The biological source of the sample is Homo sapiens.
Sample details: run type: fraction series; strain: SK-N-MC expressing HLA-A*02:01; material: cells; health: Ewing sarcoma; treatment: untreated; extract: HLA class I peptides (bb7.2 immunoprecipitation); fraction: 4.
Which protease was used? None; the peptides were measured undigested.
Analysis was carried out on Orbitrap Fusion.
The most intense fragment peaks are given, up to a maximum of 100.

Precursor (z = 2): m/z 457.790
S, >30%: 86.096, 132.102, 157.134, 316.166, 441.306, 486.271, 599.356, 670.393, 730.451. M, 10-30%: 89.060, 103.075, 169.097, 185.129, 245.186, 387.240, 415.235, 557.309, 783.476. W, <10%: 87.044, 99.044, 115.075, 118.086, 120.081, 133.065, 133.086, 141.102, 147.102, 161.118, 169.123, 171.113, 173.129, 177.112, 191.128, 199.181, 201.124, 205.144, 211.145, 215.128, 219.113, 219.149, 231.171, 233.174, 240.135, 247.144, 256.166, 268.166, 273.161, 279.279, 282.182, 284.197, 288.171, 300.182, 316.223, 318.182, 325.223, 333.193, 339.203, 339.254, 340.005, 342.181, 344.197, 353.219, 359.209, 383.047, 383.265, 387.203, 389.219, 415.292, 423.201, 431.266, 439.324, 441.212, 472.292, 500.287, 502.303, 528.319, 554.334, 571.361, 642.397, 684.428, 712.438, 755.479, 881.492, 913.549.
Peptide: ALPAFVALL
Certainty: 0.99
Modified residues: none | Formula: C46H75N9O10 | Theoretical neutral mass: 913.5637 Da | Bond coverage: 7 of 8 | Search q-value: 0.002 | Species: Homo sapiens | Order taken from the database: A1-L2
Identified fragments: 132.102 is y(1) | 245.186 is y(2) | 316.223 is y(3) | 415.292 is y(4) | 730.451 is y(7) | 185.129 is b(2) | 282.182 is b(3) | 353.219 is b(4) | 500.287 is b(5) | 599.356 is b(6) | 670.393 is b(7) | 783.476 is b(8) | 157.134 is a(2) | 325.223 is a(4) | 472.292 is a(5) | 571.361 is a(6) | 642.397 is a(7) | 755.479 is a(8) | 141.102 is PA-CO internal | 169.097 is PA internal | 171.113 is VA internal | 211.145 is LP internal | 219.113 is AF internal | 219.149 is FV-CO internal | 247.144 is FV internal | 284.197 is VAL internal | 316.166 is PAF internal | 318.182 is AFV internal | 389.219 is AFVA internal | 415.235 is PAFV internal | 431.266 is FVAL internal | 486.271 is PAFVA internal | 86.096 is immonium L/I | 120.081 is immonium F